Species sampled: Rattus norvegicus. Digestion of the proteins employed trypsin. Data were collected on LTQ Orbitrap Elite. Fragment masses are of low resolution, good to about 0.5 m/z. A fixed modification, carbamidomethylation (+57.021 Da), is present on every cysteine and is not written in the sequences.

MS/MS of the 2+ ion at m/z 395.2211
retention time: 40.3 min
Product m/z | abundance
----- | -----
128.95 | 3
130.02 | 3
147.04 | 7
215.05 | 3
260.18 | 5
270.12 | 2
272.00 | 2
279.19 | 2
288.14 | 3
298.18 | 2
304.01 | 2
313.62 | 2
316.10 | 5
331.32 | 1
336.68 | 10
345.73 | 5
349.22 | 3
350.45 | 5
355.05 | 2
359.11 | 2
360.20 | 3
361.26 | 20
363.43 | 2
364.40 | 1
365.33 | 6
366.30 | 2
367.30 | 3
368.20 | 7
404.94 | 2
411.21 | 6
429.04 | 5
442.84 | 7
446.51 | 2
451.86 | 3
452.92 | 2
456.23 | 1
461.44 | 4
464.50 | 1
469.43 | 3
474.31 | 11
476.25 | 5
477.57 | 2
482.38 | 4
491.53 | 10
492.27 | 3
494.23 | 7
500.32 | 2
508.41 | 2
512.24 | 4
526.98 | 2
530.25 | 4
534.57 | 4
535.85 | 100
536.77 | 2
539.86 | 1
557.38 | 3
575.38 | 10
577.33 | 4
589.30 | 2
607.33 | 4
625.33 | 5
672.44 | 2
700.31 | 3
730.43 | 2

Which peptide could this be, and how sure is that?
1) [Formyl]-ADTLTLK (prob. 85%)

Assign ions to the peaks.
y1: 147.04
y2: 260.18
y3: 361.26
y4: 474.31
y5: 575.38
b2: 215.05
b3: 316.10
b5: 530.25
y5-18: 557.38
y6-18: 672.44
y6-18^2: 336.68
b4-18: 411.21
b5-18: 512.24
b6-18: 625.33

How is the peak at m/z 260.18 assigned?
At m/z 260.18 the ion is y2, which denotes the last 2 residues (LK), charge 1+.

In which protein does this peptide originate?
Septin-2 (Septin2, Q91Y81), residues 184 to 190 (not unique: other genes encoding it, 1).

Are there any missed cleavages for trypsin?
None.